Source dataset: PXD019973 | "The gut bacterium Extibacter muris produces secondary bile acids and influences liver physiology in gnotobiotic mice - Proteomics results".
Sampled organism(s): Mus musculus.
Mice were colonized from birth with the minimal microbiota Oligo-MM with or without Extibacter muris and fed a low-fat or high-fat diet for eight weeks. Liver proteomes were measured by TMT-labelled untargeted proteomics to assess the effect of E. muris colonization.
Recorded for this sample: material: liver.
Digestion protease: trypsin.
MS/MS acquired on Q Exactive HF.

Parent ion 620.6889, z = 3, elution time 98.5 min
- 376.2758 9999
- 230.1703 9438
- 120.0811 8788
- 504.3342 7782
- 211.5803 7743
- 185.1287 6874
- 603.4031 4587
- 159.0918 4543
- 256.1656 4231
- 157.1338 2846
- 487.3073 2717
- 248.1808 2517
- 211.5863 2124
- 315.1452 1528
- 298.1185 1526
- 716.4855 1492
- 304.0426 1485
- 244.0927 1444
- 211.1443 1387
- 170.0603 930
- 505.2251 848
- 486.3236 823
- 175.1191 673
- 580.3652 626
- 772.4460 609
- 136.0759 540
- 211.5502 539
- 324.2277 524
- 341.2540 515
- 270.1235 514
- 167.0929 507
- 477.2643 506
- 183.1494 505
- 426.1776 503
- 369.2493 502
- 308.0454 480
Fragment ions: {"376.28": "y1 +K[TMT6plex]", "504.33": "y2 +Q", "603.40": "y3 +V", "716.49": "y4 +L", "185.13": "b2 +LA", "256.17": "b3 +A", "369.25": "b4 +L", "486.32": "y2-H2O", "487.31": "y2-NH3", "157.13": "a2", "341.25": "a4", "244.09": "internal DQ", "315.15": "internal QW", "120.08": "immonium F", "159.09": "immonium W", "230.17": "whole tag"}
Candidate: LAALADQWQFLVQK[TMT6plex], 0.99
Mods: a TMT 6/10/11-plex tag on K14
Molecular formula: C85[13C]4H139N20[15N]O22
Theoretical neutral mass: 1859.0508 Da
Error: -3.2 ppm
Matched intensity: 73%
Bonds covered: 7 of 13
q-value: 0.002
Protein: Spectrin alpha chain, non-erythrocytic 1 (Sptan1, P16546)
Organism: Mus musculus
Observed mass: 1859.045 Da
Order not fixed by the main ion series: L1-A2, A5-F10